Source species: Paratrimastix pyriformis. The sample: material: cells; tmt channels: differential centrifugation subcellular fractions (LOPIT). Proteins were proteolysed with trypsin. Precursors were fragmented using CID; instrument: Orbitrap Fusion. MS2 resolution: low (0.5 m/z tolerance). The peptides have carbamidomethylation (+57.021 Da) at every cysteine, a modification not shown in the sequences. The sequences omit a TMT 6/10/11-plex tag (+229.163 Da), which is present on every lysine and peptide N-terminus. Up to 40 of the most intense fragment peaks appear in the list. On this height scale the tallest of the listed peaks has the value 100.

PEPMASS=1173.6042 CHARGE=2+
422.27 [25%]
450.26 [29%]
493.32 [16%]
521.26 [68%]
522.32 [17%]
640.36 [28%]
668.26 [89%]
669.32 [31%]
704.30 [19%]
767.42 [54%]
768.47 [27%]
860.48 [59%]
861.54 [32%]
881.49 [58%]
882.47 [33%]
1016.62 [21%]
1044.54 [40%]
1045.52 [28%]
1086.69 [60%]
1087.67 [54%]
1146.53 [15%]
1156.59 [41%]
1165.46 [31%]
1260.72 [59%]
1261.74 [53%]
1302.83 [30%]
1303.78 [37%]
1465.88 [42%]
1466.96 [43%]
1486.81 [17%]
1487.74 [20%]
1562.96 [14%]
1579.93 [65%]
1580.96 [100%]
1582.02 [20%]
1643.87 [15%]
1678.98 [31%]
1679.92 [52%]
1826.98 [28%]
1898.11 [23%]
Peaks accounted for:
704.30 → y6
860.48 → y8 +GV
1086.69 → y10 +PE
1302.83 → y12 +ES
1465.88 → y13 +Y
1579.93 → y14 +N
1678.98 → y15 +V
450.26 → b2 +GY
521.26 → b3 +A
668.26 → b4 +F
767.42 → b5 +V
881.49 → b6 +N
1044.54 → b7 +Y
1260.72 → b9 +ES
1486.81 → b11 +PE
1562.96 → y14-17
1156.59 → b8-17
422.27 → a2
493.32 → a3
640.36 → a4
1016.62 → a7
1165.46 → prec-17(2+)
522.32 → b3 13C
669.32 → b4 13C
768.47 → b5 13C
861.54 → y8 13C
882.47 → b6 13C
1045.52 → b7 13C
1261.74 → b9 13C
1466.96 → y13 13C
Best candidate: GYAFVNYESPEGVTMALLR - firm, 99%
Explained intensity: 76% | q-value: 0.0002 | Protein match: Nuclear transport factor 2 (PAPYR_1340, A0ABQ8UTJ8) | Species: Paratrimastix pyriformis | Stretches of unproven order: G1-Y2, E8-S9, P10-E11, G12-V13, T14-R19